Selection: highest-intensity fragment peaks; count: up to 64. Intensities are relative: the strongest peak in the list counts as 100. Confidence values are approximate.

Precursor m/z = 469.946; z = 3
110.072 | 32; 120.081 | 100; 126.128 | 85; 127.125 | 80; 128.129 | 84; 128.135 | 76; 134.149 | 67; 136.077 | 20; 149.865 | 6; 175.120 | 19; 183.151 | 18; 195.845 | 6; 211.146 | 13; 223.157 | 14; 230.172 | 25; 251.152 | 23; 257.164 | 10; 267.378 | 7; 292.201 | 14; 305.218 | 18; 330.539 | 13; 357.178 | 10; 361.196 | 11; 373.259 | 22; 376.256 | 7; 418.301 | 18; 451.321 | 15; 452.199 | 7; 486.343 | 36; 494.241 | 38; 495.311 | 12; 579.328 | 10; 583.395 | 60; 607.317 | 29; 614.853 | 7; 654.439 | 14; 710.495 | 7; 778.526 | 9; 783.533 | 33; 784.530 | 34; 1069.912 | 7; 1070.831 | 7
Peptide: HLQDLFAPLVVR - highly likely, 90%
Modified residues: none
Molecular formula: C66H106N18O16
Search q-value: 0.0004
Protein: Calcium-dependent secretion activator 1 (Cadps, Q80TJ1)
Species: Mus musculus
Residues the ladder does not order: H1-L2, Q3-D4
Labelled peaks:
175.120,y1+
373.259,y3+
486.343,y4+
583.395,y5+
292.201,y5++
654.439,y6+
579.328,y10++
251.152,b2+
494.241,b4+
607.317,b5+
257.164,y2-NH3+
361.196,b3-H2O+
223.157,a2+
357.178,internal LQD
110.072,Imm-H
120.081,Imm-F

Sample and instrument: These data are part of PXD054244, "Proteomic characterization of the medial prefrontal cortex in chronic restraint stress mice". Sample organism: Mus musculus. Medial prefrontal cortex lysed in SDS buffer with protease inhibitors, reduced with DTT, alkylated with iodoacetamide, acetone precipitated, digested, TMT labelled; LC-MS/MS on Orbitrap Fusion Lumos. Recorded for this sample: material: medial prefrontal cortex. Protein cleavage by trypsin. The instrument in this experiment was Orbitrap Fusion Lumos.